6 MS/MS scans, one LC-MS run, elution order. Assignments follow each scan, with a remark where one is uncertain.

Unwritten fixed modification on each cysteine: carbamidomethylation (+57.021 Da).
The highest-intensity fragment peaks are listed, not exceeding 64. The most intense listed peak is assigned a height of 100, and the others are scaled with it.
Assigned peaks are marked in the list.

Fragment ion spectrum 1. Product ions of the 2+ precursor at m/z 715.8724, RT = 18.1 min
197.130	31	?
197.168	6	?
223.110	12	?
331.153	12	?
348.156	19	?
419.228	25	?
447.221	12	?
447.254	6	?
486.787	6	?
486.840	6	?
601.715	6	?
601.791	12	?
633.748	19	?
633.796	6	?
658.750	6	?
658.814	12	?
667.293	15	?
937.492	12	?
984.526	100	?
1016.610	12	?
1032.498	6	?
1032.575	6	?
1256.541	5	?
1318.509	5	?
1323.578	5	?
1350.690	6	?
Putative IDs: no confident match
Precursor neutral mass: 1429.730 Da

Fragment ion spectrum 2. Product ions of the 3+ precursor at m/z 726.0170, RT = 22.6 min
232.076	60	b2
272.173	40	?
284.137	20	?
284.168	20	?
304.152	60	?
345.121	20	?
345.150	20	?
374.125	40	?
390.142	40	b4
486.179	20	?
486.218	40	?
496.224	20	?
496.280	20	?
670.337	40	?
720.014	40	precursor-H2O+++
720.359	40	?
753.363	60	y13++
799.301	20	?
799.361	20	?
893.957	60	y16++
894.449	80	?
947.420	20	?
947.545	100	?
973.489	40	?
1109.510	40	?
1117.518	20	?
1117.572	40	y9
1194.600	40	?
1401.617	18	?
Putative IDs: {"ACGTPLASSVDLHTIAYDER": 0.60}
Precursor neutral mass: 2175.029 Da

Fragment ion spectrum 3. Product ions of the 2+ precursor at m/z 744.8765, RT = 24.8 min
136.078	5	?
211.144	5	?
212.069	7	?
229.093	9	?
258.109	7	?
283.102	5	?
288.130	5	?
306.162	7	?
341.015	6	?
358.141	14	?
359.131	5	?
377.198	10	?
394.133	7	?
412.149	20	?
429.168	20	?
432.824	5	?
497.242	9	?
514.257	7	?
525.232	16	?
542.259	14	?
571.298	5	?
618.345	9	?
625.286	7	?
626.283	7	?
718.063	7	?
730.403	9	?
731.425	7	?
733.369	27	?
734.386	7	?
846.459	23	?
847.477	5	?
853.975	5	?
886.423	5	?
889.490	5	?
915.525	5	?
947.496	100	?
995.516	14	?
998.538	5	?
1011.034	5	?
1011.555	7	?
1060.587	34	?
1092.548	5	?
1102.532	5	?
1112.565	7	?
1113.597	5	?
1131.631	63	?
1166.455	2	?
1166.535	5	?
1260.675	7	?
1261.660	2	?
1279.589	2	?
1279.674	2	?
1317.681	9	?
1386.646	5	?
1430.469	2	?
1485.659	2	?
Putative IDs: no reliable match
Precursor neutral mass: 1487.738 Da

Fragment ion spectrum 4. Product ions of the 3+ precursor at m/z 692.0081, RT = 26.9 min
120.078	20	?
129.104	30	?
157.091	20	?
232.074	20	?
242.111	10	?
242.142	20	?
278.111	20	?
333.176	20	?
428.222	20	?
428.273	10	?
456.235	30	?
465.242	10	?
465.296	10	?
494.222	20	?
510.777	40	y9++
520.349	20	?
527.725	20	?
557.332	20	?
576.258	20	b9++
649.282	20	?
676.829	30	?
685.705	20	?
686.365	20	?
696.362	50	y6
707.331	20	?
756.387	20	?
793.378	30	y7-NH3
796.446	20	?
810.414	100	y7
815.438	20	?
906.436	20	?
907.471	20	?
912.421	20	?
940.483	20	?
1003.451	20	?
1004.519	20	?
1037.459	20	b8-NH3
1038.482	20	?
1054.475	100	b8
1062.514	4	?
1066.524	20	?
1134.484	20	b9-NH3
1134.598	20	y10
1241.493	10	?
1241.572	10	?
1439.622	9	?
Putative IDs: {"FQMKEEFNPINSALSYR": 0.80}
Precursor neutral mass: 2073.002 Da

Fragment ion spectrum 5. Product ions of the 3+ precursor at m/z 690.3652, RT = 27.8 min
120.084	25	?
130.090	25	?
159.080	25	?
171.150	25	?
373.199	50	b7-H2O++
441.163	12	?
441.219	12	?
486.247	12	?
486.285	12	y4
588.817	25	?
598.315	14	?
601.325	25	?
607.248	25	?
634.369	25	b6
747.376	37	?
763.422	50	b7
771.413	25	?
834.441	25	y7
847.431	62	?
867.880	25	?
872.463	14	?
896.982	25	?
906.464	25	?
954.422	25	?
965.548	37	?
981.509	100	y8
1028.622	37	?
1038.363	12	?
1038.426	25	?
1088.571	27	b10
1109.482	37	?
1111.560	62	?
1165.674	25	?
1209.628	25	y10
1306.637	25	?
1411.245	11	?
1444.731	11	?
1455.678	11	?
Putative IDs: {"ILGHNVEPVEFSFNLPEK": 0.80}
Precursor neutral mass: 2068.074 Da

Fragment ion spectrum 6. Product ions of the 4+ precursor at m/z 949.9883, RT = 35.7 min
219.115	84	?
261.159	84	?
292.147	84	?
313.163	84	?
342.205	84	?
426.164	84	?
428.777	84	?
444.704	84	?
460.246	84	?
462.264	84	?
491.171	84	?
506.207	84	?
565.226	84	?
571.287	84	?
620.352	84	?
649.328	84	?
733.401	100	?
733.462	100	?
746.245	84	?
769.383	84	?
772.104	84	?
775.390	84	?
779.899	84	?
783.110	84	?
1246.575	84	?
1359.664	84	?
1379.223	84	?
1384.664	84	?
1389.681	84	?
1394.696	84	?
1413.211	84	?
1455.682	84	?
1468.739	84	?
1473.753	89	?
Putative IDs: no confident match
Precursor neutral mass: 3795.924 Da

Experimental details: Conditions of this sample: organism: Schwanniomyces etchellsii; strain: CECT 11406; material: yeast cells. The sample was digested using trypsin. Tandem mass spectra were obtained on TripleTOF 6600+.